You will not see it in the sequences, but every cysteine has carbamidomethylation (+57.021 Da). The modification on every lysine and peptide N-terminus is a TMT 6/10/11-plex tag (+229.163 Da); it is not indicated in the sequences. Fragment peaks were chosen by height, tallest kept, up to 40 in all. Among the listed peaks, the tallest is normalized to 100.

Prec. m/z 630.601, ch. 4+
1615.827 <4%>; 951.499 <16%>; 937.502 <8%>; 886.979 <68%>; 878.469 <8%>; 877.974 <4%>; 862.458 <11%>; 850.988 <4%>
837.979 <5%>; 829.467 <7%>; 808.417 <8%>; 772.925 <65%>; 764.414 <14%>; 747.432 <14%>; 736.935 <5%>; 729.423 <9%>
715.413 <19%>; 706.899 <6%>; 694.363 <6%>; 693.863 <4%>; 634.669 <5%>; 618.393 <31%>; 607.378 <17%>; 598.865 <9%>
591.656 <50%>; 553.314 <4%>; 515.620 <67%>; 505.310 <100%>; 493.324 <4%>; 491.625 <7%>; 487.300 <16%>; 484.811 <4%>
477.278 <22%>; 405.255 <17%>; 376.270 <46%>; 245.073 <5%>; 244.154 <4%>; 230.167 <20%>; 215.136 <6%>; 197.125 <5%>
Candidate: KIERLDTDDLDEIEK
Estimated probability: 99%
Modifications: only the fixed ones
Formula: C101[13C]12H190N23[15N]3O37
Calculated mass: 2518.4099 Da
Bond coverage: 9 of 14
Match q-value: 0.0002
Precursor neutral mass: 2518.375 Da
Identified fragments: 376.27 y_1; 505.31 y_2; 618.39 y_3; 747.43 y_4; 862.46 y_5; 493.32 b_4++; 607.38 b_6++; 405.26 b_6+++; 715.41 b_8++; 477.28 b_8+++; 772.93 b_9++; 515.62 b_9+++; 829.47 b_10++; 553.31 b_10+++; 886.98 b_11++; 591.66 b_11+++; 951.50 b_12++; 634.67 b_12+++; 487.30 y_2-H2O; 244.15 y_2-H2O++; 729.42 y_4-H2O; 484.81 b_4-NH3++; 598.87 b_6-NH3++; 706.90 b_8-NH3++; 764.41 b_9-NH3++; 877.97 b_11-H2O++; 878.47 b_11-NH3++; 245.07 internal DE; 230.17 cleaved tag

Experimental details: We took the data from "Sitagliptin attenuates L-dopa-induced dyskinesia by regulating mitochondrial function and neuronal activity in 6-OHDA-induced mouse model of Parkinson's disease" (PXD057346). The sample originates from Mus musculus. Enzyme used for proteolysis: trypsin. For these measurements the instrument was Orbitrap Exploris 240 and fragmentation was done by HCD.